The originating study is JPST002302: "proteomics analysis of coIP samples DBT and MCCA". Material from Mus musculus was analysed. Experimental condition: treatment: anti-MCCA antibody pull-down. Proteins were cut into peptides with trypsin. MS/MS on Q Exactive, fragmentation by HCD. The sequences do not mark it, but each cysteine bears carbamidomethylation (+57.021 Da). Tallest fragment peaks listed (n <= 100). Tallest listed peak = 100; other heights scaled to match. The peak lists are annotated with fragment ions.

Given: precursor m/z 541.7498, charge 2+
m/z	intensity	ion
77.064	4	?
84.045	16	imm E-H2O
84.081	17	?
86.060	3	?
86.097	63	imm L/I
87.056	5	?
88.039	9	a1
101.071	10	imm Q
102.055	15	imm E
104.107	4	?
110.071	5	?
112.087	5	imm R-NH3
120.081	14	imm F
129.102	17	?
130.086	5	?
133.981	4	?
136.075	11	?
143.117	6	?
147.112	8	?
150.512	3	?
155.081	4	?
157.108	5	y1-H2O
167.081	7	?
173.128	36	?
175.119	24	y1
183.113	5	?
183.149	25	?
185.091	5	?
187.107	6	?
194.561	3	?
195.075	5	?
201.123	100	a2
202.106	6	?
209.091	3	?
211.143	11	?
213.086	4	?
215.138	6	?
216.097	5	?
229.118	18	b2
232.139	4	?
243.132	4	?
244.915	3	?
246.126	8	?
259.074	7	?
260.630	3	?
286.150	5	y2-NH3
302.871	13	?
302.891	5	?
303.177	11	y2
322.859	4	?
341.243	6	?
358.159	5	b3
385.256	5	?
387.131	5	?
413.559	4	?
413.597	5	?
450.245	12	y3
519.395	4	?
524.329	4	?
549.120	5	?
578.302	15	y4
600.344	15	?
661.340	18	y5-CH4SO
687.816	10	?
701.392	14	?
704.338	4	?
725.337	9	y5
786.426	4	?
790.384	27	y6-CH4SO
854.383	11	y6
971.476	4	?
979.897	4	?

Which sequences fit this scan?
1. DLEM(ox)QFQR	99%

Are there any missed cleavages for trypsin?
None present.

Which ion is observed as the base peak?
The peak at m/z 201.123 is a2: the first 2 residues (DL), charge 1+, minus CO.

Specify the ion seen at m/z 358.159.
For m/z 358.159, the assignment is b3: the first 3 residues (DLE), charge 1+.